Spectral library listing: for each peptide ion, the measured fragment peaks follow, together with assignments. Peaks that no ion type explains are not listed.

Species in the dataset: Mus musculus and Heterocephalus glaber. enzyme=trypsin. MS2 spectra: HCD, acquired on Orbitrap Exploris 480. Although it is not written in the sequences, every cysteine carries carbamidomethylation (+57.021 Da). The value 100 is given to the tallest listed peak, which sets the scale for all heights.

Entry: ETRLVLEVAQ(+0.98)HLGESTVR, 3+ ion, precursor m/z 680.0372
110.071 58 imm. H
175.120 17 y1
201.125 4 int. TV
251.151 8 int. HL
267.110 5 int. Q(+0.98)H
421.239 8 b7²⁺
449.741 29 y8²⁺
462.268 13 y4
470.777 9 b8²⁺
505.258 3 y9-H2O²⁺
514.263 5 y9²⁺
549.781 5 y10²⁺
591.308 8 y5
630.840 5 b11-NH3²⁺
637.023 8 y17³⁺
639.347 23 b11²⁺
648.331 100 y6
674.033 12 parent-H2O³⁺
674.369 22 parent-H2O³⁺ 13C
695.895 10 b12²⁺
712.434 9 b6
761.416 70 y7
841.479 39 b7
873.955 4 b16-H2O²⁺
898.476 23 y8
940.550 17 b8
983.585 5 a9
1011.584 20 b9
1027.525 11 y9
1098.562 5 y10
1122.613 4 b10-H2O
1140.626 58 b10
Match confidence: very high